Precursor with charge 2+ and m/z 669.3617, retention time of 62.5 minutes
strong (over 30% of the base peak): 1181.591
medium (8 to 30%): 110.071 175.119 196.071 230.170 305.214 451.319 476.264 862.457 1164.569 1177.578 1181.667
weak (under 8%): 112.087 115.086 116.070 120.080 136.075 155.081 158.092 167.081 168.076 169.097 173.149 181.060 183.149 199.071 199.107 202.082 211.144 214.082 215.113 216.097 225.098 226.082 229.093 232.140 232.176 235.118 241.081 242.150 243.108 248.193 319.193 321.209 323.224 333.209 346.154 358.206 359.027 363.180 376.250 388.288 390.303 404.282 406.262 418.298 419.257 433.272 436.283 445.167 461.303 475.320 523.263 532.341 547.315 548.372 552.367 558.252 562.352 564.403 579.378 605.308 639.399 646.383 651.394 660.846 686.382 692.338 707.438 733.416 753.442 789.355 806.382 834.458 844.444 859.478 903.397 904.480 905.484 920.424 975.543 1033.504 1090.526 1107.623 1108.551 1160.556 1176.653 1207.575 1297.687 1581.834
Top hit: [+304.2071]-LNNSELMGR
Confidence: 99%
Elemental formula: C49[13C]7H97N15[15N]2O18S
Calculated monoisotopic mass: 1336.7094 Da
Precursor error: -0.4 ppm
Explained intensity: 23%
Source protein: RNA-binding protein 34 (Rbm34, Q8C5L7)
Residues: 351-359
Organism: Mus musculus
Neutral mass: 1336.709 Da
Residues whose order the peaks leave open: none
Peak identities: 305.214 cleaved tag, 175.119 y1, 476.264 y4, 862.457 b5, 418.298 b1, 158.092 y1-17, 920.424 y8, 532.341 b2, 390.303 a1, 646.383 b3, 363.180 y3, 903.397 y8-17, 215.113 y2-17, 975.543 b6, 346.154 y3-17, 789.355 y7-17, 692.338 y6, 232.140 y2, 834.458 a5, 806.382 y7, 112.087 imm(R-17), 733.416 b4, 605.308 y5, 844.444 b5-18, 660.846 precursor-17^2

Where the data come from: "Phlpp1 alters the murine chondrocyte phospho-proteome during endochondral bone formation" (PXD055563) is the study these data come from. The specimen is from Mus musculus. Sample conditions: material: chondrocytes; extract: total protein (unenriched); fraction: 03. Digestion of the proteins employed trypsin. The measurements were made on Orbitrap Fusion Lumos.